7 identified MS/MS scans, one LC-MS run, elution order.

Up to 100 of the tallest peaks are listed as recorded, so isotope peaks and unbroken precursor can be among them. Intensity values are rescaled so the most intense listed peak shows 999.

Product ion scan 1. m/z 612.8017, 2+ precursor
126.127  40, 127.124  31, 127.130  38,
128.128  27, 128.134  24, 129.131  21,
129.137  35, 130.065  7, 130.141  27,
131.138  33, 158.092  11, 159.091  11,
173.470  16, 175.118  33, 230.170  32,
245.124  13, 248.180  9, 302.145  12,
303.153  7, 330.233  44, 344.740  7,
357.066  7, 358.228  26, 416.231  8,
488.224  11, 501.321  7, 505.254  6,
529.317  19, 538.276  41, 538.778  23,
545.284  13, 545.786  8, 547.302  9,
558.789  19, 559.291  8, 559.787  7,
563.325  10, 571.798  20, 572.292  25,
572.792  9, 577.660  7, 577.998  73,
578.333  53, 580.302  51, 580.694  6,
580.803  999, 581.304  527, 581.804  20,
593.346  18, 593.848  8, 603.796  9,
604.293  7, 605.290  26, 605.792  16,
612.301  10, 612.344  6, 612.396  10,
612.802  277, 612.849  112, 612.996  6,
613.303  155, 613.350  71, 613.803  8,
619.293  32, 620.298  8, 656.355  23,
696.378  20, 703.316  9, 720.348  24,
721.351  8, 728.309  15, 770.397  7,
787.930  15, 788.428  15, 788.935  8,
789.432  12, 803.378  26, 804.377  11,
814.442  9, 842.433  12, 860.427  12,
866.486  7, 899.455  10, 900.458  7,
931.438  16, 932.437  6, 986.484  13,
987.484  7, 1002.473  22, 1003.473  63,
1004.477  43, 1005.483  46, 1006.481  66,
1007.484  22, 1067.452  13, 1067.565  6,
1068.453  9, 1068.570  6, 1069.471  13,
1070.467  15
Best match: (tmt)-QM(ox)TNWGSR (0.90)
Mods: a TMT 6/10/11-plex tag on the N-terminus and oxidation on M2 | Bonds covered: 5 of 7 | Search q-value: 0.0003
Interpreted peaks:
ion	m/z
tag reporter	126.127
tag reporter	127.124
tag reporter	127.130
tag reporter	128.128
tag reporter	128.134
tag reporter	129.131
tag reporter	129.137
tag reporter	130.141
tag reporter	131.138
y1-NH3	158.092
immonium W	159.091
y1	175.118
whole tag	230.170
y2-NH3	245.124
y3-NH3	302.145
a1	330.233
b1	358.228
y4-NH3	488.224
b2	505.254
precursor-CH4SO++	580.803
precursor-CH4SO++ M+1	581.304
precursor-CH4SO++ M+2	581.804
precursor-H2O++	603.796
precursor-H2O++ M+1	604.293
precursor++	612.802
precursor++ M+1	613.303
precursor++ M+2	613.803
y5	619.293
y5 M+1	620.298
b4-CH4SO	656.355
b4-NH3	703.316
b4	720.348
b4 M+1	721.351
y7-CH4SO	803.378
y7-CH4SO M+1	804.377
b5-CH4SO	842.433
b6-CH4SO	899.455
b6-CH4SO M+1	900.458
b7-CH4SO	986.484
b7-CH4SO M+1	987.484

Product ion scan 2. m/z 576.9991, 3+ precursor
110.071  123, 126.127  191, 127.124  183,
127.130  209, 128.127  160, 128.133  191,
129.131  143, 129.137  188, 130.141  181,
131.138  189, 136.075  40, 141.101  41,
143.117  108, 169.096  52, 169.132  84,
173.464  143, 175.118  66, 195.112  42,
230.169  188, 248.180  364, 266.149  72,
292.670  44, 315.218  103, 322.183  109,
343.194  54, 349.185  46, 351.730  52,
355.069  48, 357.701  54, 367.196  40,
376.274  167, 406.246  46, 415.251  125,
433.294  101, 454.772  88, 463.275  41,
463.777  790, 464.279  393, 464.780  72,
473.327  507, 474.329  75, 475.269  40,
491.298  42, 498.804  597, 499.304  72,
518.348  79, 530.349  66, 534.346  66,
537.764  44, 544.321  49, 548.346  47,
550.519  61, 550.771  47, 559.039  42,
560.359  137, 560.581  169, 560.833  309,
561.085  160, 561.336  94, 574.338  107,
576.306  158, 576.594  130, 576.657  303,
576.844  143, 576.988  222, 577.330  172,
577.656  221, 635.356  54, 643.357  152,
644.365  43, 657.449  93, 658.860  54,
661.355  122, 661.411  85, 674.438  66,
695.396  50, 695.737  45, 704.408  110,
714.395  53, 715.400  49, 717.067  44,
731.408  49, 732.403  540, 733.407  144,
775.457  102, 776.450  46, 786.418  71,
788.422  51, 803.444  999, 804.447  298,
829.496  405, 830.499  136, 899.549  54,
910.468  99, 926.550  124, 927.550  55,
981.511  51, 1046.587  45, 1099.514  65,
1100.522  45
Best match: (tmt)-TGSVSAAPPATSPK(tmt) (0.99)
Mods: a TMT 6/10/11-plex tag on the N-terminus and a TMT 6/10/11-plex tag on K14 | Bonds covered: 9 of 13 | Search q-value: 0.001
Interpreted peaks:
ion	m/z
tag reporter	126.127
tag reporter	127.124
tag reporter	127.130
tag reporter	128.127
tag reporter	128.133
tag reporter	129.131
tag reporter	129.137
tag reporter	130.141
tag reporter	131.138
internal AP-CO	141.101
internal AP	169.096
internal PP	195.112
whole tag	230.169
internal APP	266.149
internal PPAT	367.196
y1	376.274
y6-H2O++	406.246
y6++	415.251
y7-H2O++	454.772
y7++	463.777
y7++ M+1	464.279
y7++ M+2	464.780
y2	473.327
y2 M+1	474.329
b3	475.269
y3	560.359
b4	574.338
b5-H2O	643.357
b5-H2O M+1	644.365
y4	661.411
a6	704.408
b6-H2O	714.395
b6-H2O M+1	715.400
b6	732.403
b6 M+1	733.407
b7	803.444
b7 M+1	804.447
y6	829.496
y6 M+1	830.499
y7	926.550
y7 M+1	927.550

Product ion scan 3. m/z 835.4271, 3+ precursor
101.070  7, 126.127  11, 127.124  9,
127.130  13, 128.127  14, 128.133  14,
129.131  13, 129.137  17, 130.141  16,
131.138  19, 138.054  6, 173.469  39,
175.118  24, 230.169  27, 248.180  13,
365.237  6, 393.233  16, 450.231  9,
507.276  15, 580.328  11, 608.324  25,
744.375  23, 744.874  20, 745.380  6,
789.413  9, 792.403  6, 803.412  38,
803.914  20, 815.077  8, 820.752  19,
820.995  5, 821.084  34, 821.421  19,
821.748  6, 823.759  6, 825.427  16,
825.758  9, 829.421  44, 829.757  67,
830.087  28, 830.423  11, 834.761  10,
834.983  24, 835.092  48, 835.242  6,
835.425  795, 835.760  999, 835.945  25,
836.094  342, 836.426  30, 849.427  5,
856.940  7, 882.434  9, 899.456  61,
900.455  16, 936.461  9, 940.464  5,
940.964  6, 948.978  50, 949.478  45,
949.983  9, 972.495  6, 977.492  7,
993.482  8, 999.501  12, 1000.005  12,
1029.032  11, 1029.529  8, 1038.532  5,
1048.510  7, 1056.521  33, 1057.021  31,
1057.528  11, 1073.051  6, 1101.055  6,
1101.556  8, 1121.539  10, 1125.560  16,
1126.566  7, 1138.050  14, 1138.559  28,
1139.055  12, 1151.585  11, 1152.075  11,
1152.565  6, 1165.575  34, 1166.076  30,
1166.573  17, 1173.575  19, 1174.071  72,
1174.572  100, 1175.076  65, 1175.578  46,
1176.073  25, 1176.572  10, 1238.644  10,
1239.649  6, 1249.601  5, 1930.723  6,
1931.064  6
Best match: (tmt)-YNTPSGSGQQISRPPSGLSGER (0.99)
Mods: a TMT 6/10/11-plex tag on the N-terminus | Bonds covered: 14 of 21 | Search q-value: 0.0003
Interpreted peaks:
ion	m/z
immonium Q	101.070
tag reporter	126.127
tag reporter	127.124
tag reporter	127.130
tag reporter	128.127
tag reporter	128.133
tag reporter	129.131
tag reporter	129.137
tag reporter	130.141
tag reporter	131.138
y1	175.118
whole tag	230.169
a1	365.237
b1	393.233
y9++	450.231
b2	507.276
a3	580.328
b3	608.324
b5	792.403
b13++	803.412
b13++ M+1	803.914
precursor-H2O+++	829.421
precursor-H2O+++ M+1	829.757
precursor-H2O+++ M+2	830.087
precursor-H2O+++ M+3	830.423
precursor+++	835.425
precursor+++ M+1	835.760
precursor+++ M+2	836.094
precursor+++ M+3	836.426
b6	849.427
y17++	856.940
y9-NH3	882.434
y9	899.456
y9 M+1	900.455
b7	936.461
y19-NH3++	940.464
y19-NH3++ M+1	940.964
y19++	948.978
y19++ M+1	949.478
y19++ M+2	949.983
b17++	972.495
b8	993.482
y20++	999.501
y20++ M+1	1000.005
b18++	1029.032
b18++ M+1	1029.529
y10-NH3	1038.532
y21++	1056.521
y21++ M+1	1057.021
y21++ M+2	1057.528
b20++	1101.055
b20++ M+1	1101.556
b9	1121.539
y11-NH3	1125.560
y11-NH3 M+1	1126.566
b21++	1165.575
b21++ M+1	1166.076
b21++ M+2	1166.573
y12-NH3	1238.644
y12-NH3 M+1	1239.649
b10	1249.601

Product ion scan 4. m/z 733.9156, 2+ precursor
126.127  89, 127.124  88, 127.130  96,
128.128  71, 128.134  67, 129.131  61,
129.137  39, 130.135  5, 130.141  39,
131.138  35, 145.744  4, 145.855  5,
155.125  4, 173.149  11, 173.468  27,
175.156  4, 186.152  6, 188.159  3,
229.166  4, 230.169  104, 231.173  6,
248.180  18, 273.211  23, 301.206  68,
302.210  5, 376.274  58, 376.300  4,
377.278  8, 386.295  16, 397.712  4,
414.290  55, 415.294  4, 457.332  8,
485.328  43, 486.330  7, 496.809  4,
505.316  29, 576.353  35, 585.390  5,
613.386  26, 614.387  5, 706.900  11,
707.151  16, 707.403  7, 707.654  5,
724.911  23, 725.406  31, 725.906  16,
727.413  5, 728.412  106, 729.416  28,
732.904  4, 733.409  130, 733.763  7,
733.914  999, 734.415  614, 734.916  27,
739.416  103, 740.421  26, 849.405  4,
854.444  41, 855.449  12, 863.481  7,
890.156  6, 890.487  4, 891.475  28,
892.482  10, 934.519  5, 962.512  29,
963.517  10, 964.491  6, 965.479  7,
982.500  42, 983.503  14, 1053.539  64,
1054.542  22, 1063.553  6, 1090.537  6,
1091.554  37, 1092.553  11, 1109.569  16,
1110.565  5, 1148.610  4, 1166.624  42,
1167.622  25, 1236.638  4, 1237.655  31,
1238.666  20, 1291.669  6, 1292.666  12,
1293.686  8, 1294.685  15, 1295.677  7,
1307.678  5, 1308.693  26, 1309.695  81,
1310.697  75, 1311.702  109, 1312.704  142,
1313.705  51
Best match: (tmt)-ALAQDYAEK(tmt) (0.99)
Mods: a TMT 6/10/11-plex tag on the N-terminus and a TMT 6/10/11-plex tag on K9 | Bonds covered: 8 of 8 | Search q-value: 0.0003
Interpreted peaks:
ion	m/z
tag reporter	126.127
tag reporter	127.124
tag reporter	127.130
tag reporter	128.128
tag reporter	128.134
tag reporter	129.131
tag reporter	129.137
tag reporter	130.135
tag reporter	130.141
tag reporter	131.138
whole tag	230.169
whole tag M+1	231.173
a1	273.211
b1	301.206
b1 M+1	302.210
y1	376.274
y1 M+1	377.278
a2	386.295
b2	414.290
b2 M+1	415.294
a3	457.332
b3	485.328
b3 M+1	486.330
y2	505.316
y3	576.353
a4	585.390
b4	613.386
b4 M+1	614.387
precursor-H2O++	724.911
precursor-NH3++	725.406
precursor-NH3++ M+1	725.906
b5	728.412
b5 M+1	729.416
precursor++	733.914
precursor++ M+1	734.415
precursor++ M+2	734.916
y4	739.416
y4 M+1	740.421
y5	854.444
y5 M+1	855.449
a6	863.481
b6	891.475
b6 M+1	892.482
a7	934.519
b7	962.512
b7 M+1	963.517
y6-H2O	964.491
y6-NH3	965.479
y6	982.500
y6 M+1	983.503
y7	1053.539
y7 M+1	1054.542
a8	1063.553
b8	1091.554
b8 M+1	1092.553
y8-H2O	1148.610
y8	1166.624
y8 M+1	1167.622

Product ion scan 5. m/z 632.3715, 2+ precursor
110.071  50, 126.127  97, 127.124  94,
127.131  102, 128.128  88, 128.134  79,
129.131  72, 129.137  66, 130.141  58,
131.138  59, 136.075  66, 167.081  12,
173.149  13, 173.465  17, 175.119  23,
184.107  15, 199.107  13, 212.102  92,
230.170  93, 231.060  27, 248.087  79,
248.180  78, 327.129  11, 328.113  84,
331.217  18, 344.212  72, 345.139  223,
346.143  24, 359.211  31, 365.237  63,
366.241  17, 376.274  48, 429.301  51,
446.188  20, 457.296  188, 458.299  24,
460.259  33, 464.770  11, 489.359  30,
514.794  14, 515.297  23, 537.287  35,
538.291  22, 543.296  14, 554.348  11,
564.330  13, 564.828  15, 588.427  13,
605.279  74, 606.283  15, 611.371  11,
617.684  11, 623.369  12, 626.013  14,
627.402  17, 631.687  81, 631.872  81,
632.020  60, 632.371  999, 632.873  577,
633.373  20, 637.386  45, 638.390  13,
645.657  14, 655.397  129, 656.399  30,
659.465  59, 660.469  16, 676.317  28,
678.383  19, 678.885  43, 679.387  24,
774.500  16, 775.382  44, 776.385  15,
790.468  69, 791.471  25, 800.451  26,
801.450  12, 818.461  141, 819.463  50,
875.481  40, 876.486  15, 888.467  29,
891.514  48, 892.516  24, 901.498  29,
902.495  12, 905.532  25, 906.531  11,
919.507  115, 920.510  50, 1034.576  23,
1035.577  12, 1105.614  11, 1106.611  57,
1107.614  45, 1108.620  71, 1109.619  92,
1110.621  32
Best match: (tmt)-EMDAVIK(tmt) (0.90)
Mods: a TMT 6/10/11-plex tag on the N-terminus and a TMT 6/10/11-plex tag on K7 | Bonds covered: 5 of 6 | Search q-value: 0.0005
Interpreted peaks:
ion	m/z
tag reporter	126.127
tag reporter	127.124
tag reporter	127.131
tag reporter	128.128
tag reporter	128.134
tag reporter	129.131
tag reporter	129.137
tag reporter	130.141
tag reporter	131.138
whole tag	230.170
a1	331.217
b1	359.211
y1	376.274
y2	489.359
y3	588.427
b3	605.279
b3 M+1	606.283
precursor-H2O++	623.369
precursor++	632.371
precursor++ M+1	632.873
precursor++ M+2	633.373
y4	659.465
y4 M+1	660.469
b4	676.317
b5	775.382
b5 M+1	776.385
b6	888.467
y6	905.532
y6 M+1	906.531

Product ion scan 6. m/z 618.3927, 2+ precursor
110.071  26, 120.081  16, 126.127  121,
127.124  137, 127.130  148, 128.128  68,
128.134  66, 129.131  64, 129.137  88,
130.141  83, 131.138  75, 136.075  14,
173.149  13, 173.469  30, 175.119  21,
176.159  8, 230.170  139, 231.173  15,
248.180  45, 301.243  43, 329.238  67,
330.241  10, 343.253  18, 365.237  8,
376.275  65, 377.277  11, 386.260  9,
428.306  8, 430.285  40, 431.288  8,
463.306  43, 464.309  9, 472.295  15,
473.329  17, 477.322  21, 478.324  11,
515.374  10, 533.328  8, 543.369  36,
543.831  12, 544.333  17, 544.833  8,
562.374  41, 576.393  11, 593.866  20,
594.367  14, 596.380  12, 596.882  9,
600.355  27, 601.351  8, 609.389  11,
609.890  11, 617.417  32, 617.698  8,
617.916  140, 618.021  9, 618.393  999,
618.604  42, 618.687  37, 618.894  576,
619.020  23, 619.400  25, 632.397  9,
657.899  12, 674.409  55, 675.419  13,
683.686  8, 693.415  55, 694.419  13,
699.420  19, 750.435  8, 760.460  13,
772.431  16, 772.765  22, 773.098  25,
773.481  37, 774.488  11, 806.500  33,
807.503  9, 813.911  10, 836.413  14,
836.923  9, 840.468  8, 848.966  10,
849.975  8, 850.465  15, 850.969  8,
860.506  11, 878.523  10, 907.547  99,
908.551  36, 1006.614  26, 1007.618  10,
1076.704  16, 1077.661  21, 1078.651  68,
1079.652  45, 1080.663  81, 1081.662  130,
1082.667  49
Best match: (tmt)-VTLMVSK(tmt) (0.99)
Mods: a TMT 6/10/11-plex tag on the N-terminus and a TMT 6/10/11-plex tag on K7 | Bonds covered: 6 of 6 | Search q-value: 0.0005
Interpreted peaks:
ion	m/z
tag reporter	126.127
tag reporter	127.124
tag reporter	127.130
tag reporter	128.128
tag reporter	128.134
tag reporter	129.131
tag reporter	129.137
tag reporter	130.141
tag reporter	131.138
whole tag	230.170
whole tag M+1	231.173
a1	301.243
b1	329.238
b1 M+1	330.241
y1	376.275
y1 M+1	377.277
b2	430.285
b2 M+1	431.288
y2	463.306
y2 M+1	464.309
a3	515.374
b3	543.369
y3	562.374
precursor-H2O++	609.389
precursor-H2O++ M+1	609.890
precursor++	618.393
precursor++ M+1	618.894
precursor++ M+2	619.400
b4	674.409
y4	693.415
y4 M+1	694.419
b5	773.481
b5 M+1	774.488
y5	806.500
y5 M+1	807.503
b6	860.506
y6	907.547
y6 M+1	908.551

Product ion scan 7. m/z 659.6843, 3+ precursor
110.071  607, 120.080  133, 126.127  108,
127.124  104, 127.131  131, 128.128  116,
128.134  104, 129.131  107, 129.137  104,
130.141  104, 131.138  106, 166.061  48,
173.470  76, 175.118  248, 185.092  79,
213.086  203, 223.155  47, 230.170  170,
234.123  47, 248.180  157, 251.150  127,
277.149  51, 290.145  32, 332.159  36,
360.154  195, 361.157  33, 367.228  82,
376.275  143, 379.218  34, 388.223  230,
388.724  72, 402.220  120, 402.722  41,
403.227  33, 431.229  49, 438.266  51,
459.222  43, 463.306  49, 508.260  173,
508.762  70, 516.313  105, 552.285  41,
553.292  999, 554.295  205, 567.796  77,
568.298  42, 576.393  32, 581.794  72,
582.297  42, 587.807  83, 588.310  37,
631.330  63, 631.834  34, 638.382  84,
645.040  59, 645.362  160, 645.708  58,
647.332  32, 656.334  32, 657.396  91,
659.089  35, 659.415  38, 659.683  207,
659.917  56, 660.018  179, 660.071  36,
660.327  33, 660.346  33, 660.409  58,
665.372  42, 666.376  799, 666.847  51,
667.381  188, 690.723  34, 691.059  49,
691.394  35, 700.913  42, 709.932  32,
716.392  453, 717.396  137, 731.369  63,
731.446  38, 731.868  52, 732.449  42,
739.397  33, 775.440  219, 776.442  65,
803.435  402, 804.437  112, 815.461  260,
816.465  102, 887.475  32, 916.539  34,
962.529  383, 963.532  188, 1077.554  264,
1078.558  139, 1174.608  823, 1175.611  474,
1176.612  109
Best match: (tmt)-HADLHPDFVAELLDR (0.99)
Mods: a TMT 6/10/11-plex tag on the N-terminus | Bonds covered: 13 of 14 | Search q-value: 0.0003
Interpreted peaks:
ion	m/z
immonium H	110.071
immonium F	120.080
tag reporter	126.127
tag reporter	127.124
tag reporter	127.131
tag reporter	128.128
tag reporter	128.134
tag reporter	129.131
tag reporter	129.137
tag reporter	130.141
tag reporter	131.138
y1	175.118
internal PD-CO	185.092
internal PD	213.086
internal LH-CO	223.155
whole tag	230.170
internal LH	251.150
b3++	277.149
y2	290.145
internal PDF	360.154
internal PDF M+1	361.157
b1	367.228
b5++	402.220
b5++ M+1	402.722
b5++ M+2	403.227
b2	438.266
internal PDFV	459.222
b7++	508.260
b7++ M+1	508.762
y4	516.313
b3	553.292
b3 M+1	554.295
b8++	581.794
b8++ M+1	582.297
y10++	587.807
y10++ M+1	588.310
b9++	631.330
b9++ M+1	631.834
a4	638.382
y5	645.362
y11-H2O++	647.332
y11++	656.334
precursor+++	659.683
precursor+++ M+1	660.018
precursor+++ M+2	660.346
b4	666.376
b10++	666.847
b4 M+1	667.381
y6	716.392
y6 M+1	717.396
b11++	731.369
b11++ M+1	731.868
a5	775.440
a5 M+1	776.442
b5	803.435
b5 M+1	804.437
y7	815.461
y7 M+1	816.465
y8	962.529
y8 M+1	963.532
y9	1077.554
y9 M+1	1078.558
y10	1174.608
y10 M+1	1175.611
y10 M+2	1176.612

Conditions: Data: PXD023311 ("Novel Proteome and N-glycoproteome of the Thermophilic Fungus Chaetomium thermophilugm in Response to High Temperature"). Biological source: Thermochaetoides thermophila. The proteins had been digested by trypsin. The spectra come from Q Exactive Plus, and fragmentation was by HCD.